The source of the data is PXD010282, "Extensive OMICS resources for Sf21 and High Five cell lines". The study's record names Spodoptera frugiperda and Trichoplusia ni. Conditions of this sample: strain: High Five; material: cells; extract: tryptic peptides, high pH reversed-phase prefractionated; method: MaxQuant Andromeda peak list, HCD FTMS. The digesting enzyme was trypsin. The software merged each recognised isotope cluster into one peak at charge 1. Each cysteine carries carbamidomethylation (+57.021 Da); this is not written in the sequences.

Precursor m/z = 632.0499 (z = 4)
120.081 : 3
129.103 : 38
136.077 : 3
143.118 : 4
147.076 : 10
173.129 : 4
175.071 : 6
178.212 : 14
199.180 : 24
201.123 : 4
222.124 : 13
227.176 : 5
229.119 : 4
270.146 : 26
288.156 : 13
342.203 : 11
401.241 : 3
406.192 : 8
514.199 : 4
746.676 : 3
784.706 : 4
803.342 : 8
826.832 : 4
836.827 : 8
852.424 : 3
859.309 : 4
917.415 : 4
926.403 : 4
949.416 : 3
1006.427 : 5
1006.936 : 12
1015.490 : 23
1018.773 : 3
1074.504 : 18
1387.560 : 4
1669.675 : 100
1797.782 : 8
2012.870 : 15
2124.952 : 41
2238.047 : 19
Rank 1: SSILLDVKPWDDETDMKEM(+15.99)EK (0.55); alternatively SSILLDVKPWDDETDM(+15.99)KEMEK (0.35)
Protein's organism: Trichoplusia ni
Labelled peaks for the first candidate: 129.10 -> y1-18, 147.08 -> a2, 173.13 -> int SI-28, 175.07 -> b2, 199.18 -> int IL-28, 201.12 -> int SI, 227.18 -> int IL, 229.12 -> int LD, 270.15 -> b3-18, 288.16 -> b3, 342.20 -> int LLD, 401.24 -> b4, 406.19 -> y6(2+), 746.68 -> y18(3+), 826.83 -> y13-17(2+), 926.40 -> y7, 1006.43 -> y16(2+), 1006.94 -> y16(2+) 13C, 1669.68 -> y13, 1797.78 -> y14, 2124.95 -> y17, 2238.05 -> y18